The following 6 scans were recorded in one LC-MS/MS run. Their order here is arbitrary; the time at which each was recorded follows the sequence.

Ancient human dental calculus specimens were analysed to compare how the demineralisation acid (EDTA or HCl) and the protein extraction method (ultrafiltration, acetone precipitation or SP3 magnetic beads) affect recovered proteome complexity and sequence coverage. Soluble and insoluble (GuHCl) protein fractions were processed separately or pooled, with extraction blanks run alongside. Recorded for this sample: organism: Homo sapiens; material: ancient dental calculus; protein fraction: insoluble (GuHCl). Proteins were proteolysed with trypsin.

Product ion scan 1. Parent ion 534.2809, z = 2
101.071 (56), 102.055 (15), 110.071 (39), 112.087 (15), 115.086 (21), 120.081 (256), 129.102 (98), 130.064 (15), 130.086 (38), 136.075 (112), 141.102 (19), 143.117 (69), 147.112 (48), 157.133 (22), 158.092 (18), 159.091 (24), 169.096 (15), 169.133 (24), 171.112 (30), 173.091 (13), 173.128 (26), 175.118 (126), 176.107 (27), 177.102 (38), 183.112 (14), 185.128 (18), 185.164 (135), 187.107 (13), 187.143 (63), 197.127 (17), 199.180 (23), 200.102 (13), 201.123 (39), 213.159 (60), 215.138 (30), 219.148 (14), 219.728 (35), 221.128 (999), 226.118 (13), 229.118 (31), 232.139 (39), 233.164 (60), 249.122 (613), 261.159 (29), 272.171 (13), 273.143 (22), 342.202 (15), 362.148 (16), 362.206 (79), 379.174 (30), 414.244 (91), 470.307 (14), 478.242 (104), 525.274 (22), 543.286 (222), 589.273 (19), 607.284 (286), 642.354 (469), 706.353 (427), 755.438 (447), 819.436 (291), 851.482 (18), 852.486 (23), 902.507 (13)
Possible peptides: {"TFIVEVM(+15.99)GR": "99%"}
Fragment annotation:
ion	m/z
a2	221.13
b2	249.12
y6-CH4SO	642.35
y7-CH4SO	755.44
y6	706.35
y7	819.44
y5	607.28
imm(F)	120.08
y5-CH4SO	543.29
int. IV-CO	185.16
y1	175.12
y4	478.24
y4-CH4SO	414.24
b3	362.21
int. IV	213.16
int. FI-CO	233.16
int. VE-CO	201.12
y2	232.14
int. VE	229.12
y3	379.17
int. FI	261.16
precursor-H2O++	525.27
y5-H2O	589.27
y1-NH3	158.09
y3-NH3	362.15
imm(R-NH3)	112.09
int. IVE	342.20
imm(E)	102.06
y8-CH4SO	902.51
RT: 28.6 min

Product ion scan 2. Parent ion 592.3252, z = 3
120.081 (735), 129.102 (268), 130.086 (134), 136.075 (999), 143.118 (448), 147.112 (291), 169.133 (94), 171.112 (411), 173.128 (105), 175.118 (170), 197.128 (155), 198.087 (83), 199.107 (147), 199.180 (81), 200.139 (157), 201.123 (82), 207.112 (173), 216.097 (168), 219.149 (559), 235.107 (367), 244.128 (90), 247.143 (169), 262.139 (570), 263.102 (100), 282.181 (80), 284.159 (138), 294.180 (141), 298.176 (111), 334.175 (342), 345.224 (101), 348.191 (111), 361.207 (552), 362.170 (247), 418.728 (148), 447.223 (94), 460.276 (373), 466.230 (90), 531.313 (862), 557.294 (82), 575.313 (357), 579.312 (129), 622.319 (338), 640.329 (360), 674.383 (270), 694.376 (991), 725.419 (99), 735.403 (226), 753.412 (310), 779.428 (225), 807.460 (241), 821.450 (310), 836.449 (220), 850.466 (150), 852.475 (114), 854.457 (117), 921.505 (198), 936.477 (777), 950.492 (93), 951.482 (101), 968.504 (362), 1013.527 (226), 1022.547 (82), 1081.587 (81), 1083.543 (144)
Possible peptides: {"VPTPTGSLTNLYAVVDK": "98%"}
Fragment annotation:
ion	m/z
imm(Y)	136.08
y6	694.38
y5	531.31
y2	262.14
y3	361.21
int. AV-CO	143.12
int. AV	171.11
y4	460.28
int. YA	235.11
b10	968.50
b7	640.33
int. YAV	334.18
b7-H2O	622.32
b8	753.41
y1	147.11
y1-H2O	129.10
y7	807.46
b8-H2O	735.40
b9-H2O	836.45
y8	921.51
int. YA-CO	207.11
int. TN	216.10
b2	197.13
int. PT	199.11
y1-NH3	130.09
b9	854.46
int. LYA	348.19
b3	298.18
int. SL-CO	173.13
b10-NH3	951.48
a8	725.42
a2	169.13
b10-H2O	950.49
y2-H2O	244.13
int. TN-H2O	198.09
int. PTGSLT	557.29
int. SL	201.12
y9	1022.55
b11	1081.59
RT: 43.8 min

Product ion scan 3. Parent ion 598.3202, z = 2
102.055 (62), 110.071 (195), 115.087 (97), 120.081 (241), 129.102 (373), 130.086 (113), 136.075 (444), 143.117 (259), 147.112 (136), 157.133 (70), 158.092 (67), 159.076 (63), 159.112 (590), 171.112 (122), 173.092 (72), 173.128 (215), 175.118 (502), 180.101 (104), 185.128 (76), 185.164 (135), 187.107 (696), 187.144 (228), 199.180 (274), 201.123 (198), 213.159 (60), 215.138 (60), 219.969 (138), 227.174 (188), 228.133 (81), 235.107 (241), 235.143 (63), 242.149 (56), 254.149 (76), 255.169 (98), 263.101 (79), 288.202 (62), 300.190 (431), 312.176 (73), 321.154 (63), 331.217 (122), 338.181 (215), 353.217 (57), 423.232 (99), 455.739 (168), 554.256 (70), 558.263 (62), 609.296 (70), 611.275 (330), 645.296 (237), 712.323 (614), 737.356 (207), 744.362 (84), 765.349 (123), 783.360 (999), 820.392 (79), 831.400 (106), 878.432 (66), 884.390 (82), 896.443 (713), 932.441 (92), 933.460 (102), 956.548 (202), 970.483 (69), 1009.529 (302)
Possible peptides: {"SVILATGSEYR": "99%"}
Fragment annotation:
ion	m/z
y7	783.36
y8	896.44
b2	187.11
y6	712.32
a2	159.11
y1	175.12
imm(Y)	136.08
b3	300.19
y5	611.28
y9	1009.53
int. IL-CO	199.18
y2	338.18
int. IL	227.17
int. VI-CO	185.16
y7-H2O	765.35
int. LA	185.13
int. AT	173.09
int. LA-CO	157.13
y4	554.26
y1-NH3	158.09
y8-H2O	878.43
int. TG	159.08
y2-NH3	321.15
imm(E)	102.06
int. VI	213.16
RT: 24.0 min

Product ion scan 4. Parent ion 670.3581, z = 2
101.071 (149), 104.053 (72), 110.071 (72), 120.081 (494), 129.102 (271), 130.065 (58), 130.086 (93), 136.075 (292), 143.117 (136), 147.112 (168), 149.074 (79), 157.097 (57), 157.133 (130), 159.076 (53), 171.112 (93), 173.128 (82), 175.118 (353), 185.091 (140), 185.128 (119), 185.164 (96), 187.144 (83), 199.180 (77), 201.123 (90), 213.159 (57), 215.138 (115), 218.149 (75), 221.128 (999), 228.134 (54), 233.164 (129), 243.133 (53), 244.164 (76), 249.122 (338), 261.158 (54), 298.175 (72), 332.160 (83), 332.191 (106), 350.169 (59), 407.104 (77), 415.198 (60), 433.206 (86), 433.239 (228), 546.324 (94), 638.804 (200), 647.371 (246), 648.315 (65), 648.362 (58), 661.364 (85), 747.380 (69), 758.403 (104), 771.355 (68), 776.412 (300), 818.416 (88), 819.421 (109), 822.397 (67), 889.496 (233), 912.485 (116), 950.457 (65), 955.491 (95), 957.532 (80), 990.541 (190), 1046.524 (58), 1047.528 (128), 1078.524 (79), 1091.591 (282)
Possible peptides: {"TFTTLETITNAK": "99%"}
Fragment annotation:
ion	m/z
a2	221.13
imm(F)	120.08
b2	249.12
y7	776.41
y10	1091.59
y1-H2O	129.10
y6	647.37
y8	889.50
y4	433.24
y9	990.54
y1	147.11
int. TL	215.14
y3	332.19
y7-H2O	758.40
y5	546.32
y1-NH3	130.09
y2-NH3	201.12
b4-H2O	433.21
b3-H2O	332.16
int. TL-CO	187.14
y2	218.15
b3	350.17
int. LE	243.13
RT: 33.7 min

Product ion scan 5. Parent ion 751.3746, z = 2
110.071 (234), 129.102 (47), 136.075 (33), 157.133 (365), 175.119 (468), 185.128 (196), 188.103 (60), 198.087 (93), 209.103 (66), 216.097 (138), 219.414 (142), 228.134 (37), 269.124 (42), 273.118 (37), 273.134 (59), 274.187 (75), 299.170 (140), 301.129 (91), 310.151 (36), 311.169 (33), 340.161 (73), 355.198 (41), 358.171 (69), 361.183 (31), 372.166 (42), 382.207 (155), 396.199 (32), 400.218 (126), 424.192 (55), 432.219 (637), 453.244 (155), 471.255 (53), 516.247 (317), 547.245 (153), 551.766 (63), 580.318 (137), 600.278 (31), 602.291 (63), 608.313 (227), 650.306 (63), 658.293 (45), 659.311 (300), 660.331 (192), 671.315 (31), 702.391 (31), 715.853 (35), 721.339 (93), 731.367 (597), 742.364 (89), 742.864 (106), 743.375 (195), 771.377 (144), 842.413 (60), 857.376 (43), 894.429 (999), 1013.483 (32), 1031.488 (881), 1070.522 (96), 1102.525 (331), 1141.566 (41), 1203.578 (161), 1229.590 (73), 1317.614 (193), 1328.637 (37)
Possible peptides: {"AINTAHYALDAADR": "99%"}
Fragment annotation:
ion	m/z
y8	894.43
y9	1031.49
y4	432.22
y7	731.37
y1	175.12
a2	157.13
y10	1102.53
y9++	516.25
y12++	659.31
imm(H)	110.07
b6	608.31
b2	185.13
y12	1317.61
y6	660.33
y11	1203.58
b5-H2O	453.24
b4-H2O	382.21
y5	547.25
b7	771.38
b3	299.17
int. NT	216.10
a6	580.32
b4	400.22
precursor-NH3++	742.86
b10	1070.52
int. NT-H2O	198.09
int. HY	301.13
precursor-H2O++	742.36
int. AH	209.10
y12-H2O++	650.31
y10++	551.77
y11++	602.29
int. NT-CO	188.10
b8	842.41
int. HY-CO	273.13
int. NTAH	424.19
b5	471.26
int. AHY	372.17
b11	1141.57
y2-NH3	273.12
int. IN	228.13
int. TAH	310.15
y13++	715.85
imm(Y)	136.08
y9-H2O	1013.48
y3	361.18
RT: 20.9 min

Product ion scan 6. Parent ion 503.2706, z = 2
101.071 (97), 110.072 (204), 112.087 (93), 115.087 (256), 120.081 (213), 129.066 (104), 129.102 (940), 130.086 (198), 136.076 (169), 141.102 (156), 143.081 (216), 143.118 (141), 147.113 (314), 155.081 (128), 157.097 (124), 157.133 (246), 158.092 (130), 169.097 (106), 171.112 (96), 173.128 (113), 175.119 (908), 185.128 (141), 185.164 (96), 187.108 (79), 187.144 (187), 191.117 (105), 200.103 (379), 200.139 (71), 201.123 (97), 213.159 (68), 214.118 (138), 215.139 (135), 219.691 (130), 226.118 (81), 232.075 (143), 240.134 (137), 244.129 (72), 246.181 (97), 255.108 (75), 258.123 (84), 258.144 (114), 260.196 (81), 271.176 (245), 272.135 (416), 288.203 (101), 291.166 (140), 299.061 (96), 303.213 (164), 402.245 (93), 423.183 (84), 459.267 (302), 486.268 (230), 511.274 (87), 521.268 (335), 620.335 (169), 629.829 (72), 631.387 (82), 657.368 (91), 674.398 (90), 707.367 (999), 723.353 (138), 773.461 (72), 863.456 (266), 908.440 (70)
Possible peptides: {"AAGVSVSTASR": "99%"}
Fragment annotation:
ion	m/z
y7	707.37
y1	175.12
b3	200.10
y5	521.27
y9	863.46
a2	115.09
b2	143.08
y6	620.34
y1-NH3	158.09
imm(R-NH3)	112.09
int. GVS-H2O	226.12
int. GVS	244.13
RT: 7.9 min